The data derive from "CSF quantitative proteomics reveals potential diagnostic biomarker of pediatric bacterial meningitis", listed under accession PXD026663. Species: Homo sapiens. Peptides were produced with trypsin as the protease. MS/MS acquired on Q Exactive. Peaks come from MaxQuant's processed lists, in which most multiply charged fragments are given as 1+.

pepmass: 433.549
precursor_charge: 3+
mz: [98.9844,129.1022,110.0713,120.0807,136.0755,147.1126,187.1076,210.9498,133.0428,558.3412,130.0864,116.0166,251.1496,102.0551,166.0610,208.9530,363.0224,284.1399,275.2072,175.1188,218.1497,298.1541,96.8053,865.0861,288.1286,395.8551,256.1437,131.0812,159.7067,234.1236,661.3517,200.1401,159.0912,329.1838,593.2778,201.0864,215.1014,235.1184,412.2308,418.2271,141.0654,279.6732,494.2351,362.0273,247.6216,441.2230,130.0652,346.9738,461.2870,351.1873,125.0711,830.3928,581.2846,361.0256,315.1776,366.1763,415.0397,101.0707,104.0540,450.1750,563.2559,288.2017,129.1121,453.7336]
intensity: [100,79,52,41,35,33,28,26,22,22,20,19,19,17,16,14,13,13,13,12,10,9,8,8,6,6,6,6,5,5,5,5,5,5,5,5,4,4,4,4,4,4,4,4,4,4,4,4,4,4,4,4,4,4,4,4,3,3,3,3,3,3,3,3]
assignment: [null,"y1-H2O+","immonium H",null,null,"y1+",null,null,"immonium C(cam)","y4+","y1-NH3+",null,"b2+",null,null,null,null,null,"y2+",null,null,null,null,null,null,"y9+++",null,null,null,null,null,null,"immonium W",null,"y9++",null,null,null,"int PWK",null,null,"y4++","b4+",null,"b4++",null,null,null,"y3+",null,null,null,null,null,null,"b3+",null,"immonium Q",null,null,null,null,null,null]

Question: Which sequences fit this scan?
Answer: LHDQC(cam)SPWKK
Confidence: 99%
Other contenders: nothing close